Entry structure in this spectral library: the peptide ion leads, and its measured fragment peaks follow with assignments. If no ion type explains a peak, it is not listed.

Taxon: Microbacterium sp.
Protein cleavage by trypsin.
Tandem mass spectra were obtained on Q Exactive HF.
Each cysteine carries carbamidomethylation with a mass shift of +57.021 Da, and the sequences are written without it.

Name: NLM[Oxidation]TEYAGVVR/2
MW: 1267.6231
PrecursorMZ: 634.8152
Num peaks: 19
136.076 18 imm Y
175.119 29 y1
200.139 100 a2
228.134 28 b2
249.090 8 internal-M[Oxidation]T
261.128 3 internal-LM[Oxidation]
274.187 10 y2
311.171 8 b3-CH4SO
357.158 3 b3-H2O
375.169 14 b3
430.277 17 y4
501.315 26 y5
664.378 49 y6
775.413 3 y7-H2O
793.422 33 y7
876.457 6 y8-H2O
894.468 78 y8
977.505 46 y9-CH4SO
1041.504 31 y9
Estimated probability: 0.90

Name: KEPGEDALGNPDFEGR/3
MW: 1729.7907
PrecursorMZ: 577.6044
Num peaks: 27
120.081 11 imm F
158.093 8 y1-NH3
175.119 17 y1
232.140 33 y2
240.135 19 b2-H2O
258.144 10 b2
284.124 12 internal-EPG
360.669 8 y6^2+
361.185 15 y3
399.151 21 internal-PGED
470.189 13 internal-PGEDA
508.250 44 y4
583.272 4 internal-PGEDAL
623.278 30 y5
638.275 3 b6-H2O
656.289 13 b6
702.320 7 y6-H2O
703.301 3 y6-NH3
709.312 9 b7-H2O
720.331 100 y6
727.326 37 b7
834.370 10 y7
840.406 7 b8
874.370 8 y8-NH3
891.392 22 y8
897.429 14 b9
1011.479 8 b10
Estimated probability: 0.99

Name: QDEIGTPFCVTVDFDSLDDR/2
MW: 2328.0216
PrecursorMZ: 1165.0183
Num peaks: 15
175.119 77 y1
244.093 66 b2
290.146 74 y2
355.126 26 b3-H2O
356.110 15 b3-NH3
373.135 100 b3
405.170 17 y3
605.287 75 y5
867.390 63 y7
982.423 21 y8
1081.468 18 y9
1182.521 51 y10
1281.606 25 y11
1685.774 97 y14
1843.820 17 y16
Estimated probability: 0.99